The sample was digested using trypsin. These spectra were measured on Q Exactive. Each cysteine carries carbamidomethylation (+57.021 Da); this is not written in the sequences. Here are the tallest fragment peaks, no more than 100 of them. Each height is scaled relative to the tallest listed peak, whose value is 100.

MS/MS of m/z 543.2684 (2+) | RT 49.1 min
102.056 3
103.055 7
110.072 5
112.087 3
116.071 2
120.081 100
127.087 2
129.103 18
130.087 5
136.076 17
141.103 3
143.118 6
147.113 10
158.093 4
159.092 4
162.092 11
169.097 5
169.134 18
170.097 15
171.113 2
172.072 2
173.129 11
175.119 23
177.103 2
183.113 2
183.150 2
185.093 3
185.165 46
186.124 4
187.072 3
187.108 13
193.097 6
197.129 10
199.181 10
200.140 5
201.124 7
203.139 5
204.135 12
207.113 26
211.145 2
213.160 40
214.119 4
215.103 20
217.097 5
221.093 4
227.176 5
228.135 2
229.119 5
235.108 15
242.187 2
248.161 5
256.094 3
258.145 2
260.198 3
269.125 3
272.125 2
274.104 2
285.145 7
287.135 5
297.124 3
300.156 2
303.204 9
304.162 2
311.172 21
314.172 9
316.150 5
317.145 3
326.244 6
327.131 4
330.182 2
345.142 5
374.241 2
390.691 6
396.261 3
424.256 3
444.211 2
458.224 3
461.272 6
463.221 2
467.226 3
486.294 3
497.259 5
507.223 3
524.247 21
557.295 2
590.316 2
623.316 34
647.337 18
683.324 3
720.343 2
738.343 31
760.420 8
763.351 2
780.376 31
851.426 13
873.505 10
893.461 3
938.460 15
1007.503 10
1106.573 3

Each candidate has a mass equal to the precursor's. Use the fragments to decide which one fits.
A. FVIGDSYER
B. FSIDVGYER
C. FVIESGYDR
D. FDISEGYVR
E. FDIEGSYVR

It is B, FSIDVGYER. Matched b and y ions stand at 4 for A, 10 for B, 2 for C, 4 for D and 2 for E.

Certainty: almost certain, 99%
Peak assignments:
175.119,y1
304.162,y2
467.226,y3
524.247,y4
623.316,y5
738.343,y6
851.426,y7
938.460,y8
235.108,b2
463.221,b4
158.093,y1-NH3
287.135,y2-NH3
507.223,y4-NH3
217.097,b2-H2O
330.182,b3-H2O
207.113,a2
272.125,int(DVG)
316.150,int(SID)
102.056,Imm-E
112.087,Imm-R-NH3
120.081,Imm-F
136.076,Imm-Y